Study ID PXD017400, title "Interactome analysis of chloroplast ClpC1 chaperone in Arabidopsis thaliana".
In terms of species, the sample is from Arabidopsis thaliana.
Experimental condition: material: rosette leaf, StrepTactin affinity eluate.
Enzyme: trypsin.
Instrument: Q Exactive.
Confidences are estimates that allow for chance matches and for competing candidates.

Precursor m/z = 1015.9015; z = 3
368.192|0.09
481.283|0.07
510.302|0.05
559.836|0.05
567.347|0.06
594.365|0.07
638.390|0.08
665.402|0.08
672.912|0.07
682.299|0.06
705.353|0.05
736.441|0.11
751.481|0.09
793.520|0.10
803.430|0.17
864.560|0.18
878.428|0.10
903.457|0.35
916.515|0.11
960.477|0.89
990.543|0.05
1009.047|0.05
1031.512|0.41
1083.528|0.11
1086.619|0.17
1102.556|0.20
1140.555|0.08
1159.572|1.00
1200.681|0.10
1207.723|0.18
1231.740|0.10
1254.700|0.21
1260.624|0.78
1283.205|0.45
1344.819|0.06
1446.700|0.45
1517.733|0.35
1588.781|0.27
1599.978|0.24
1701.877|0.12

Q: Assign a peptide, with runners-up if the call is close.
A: {"ILKPDLIAPGVNILAAWTGAAGPTGLASDSR": 0.99}

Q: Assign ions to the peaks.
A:
y7	705.353
y9	903.457
y10	960.477
y11	1031.512
y12	1102.556
y13	1159.572
y14	1260.624
y15	1446.700
y16	1517.733
y17	1588.781
y18	1701.877
b5	567.347
b7	793.520
b8	864.560
b12	1231.740
b13	1344.819
b13²⁺	672.912
b16	1599.978
b27-NH3²⁺	1283.205
internal PGVN	368.192
internal PGVNIL	594.365

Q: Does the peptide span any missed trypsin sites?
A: None.

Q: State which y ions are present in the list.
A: y7, y9, y10, y11, y12, y13, y14, y15, y16, y17 and y18.